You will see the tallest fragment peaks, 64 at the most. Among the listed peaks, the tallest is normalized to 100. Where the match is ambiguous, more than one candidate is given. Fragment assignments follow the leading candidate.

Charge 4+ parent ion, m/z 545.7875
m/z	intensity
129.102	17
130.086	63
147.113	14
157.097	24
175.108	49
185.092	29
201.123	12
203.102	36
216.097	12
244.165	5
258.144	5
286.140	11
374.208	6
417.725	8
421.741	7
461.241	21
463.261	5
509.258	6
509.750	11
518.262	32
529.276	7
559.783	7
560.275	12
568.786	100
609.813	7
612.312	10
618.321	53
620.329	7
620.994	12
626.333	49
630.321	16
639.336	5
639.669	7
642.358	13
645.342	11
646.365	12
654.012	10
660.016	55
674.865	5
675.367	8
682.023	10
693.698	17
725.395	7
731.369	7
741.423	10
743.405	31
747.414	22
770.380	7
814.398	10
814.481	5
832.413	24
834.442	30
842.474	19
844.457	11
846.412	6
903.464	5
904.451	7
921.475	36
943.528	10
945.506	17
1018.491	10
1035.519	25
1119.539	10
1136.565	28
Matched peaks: y_1 +K at 147.113; y_5 at 646.365; y_6 +T at 747.414; y_6++ at 374.208; y_7 +S at 834.442; y_7++ at 417.725; y_8 +S at 921.475; y_8++ at 461.241; y_9 +N at 1035.519; y_9++ at 518.262; y_10 +T at 1136.565; y_10++ at 568.786; y_11++ +V at 618.321; y_12++ +I at 674.865; y_17+++ at 626.333; y_18+++ +T at 660.016; y_19+++ +T at 693.698; b_2 +TT at 203.102; b_7 at 731.369; b_8 +T at 832.413; b_9 +I at 945.506; y_1-H2O at 129.102; y_1-NH3 at 130.086; y_2-NH3 at 258.144; y_8-H2O at 903.464; y_8-NH3 at 904.451; y_9-NH3 at 1018.491; y_9-H2O++ at 509.258; y_9-NH3++ at 509.750; y_10-NH3 at 1119.539; y_10-H2O++ at 559.783; y_10-NH3++ at 560.275; y_11-NH3++ at 609.813; b_2-H2O at 185.092; b_3-H2O at 286.140; b_8-H2O at 814.398; a_2 at 175.108; int(VT) at 201.123; int(TN) at 216.097; int(PRSST) at 529.276; int(PRSSTI) at 642.358; y_12++ 13C at 675.367
Suggested sequence: TTTPRSSTIVTNSSTSRQQK, confident, 99%
Share of listed intensity explained: 79%
Cleavages seen: 13 of 19
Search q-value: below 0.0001
Organism: Trichoplusia ni
Order not fixed by the main ion series: P4-S7, S16-Q19

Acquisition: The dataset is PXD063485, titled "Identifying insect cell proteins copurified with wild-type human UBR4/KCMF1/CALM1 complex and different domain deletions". Source organism: Trichoplusia ni. Experimental condition: strain: High Five cells; material: purified recombinant human UBR4/KCMF1/CALM1 complex with copurified insect proteins; extract: HisTrap affinity and size-exclusion purification. enzyme=trypsin. The peptide ions were fragmented by HCD; the mass spectrometer was Orbitrap Exploris 480.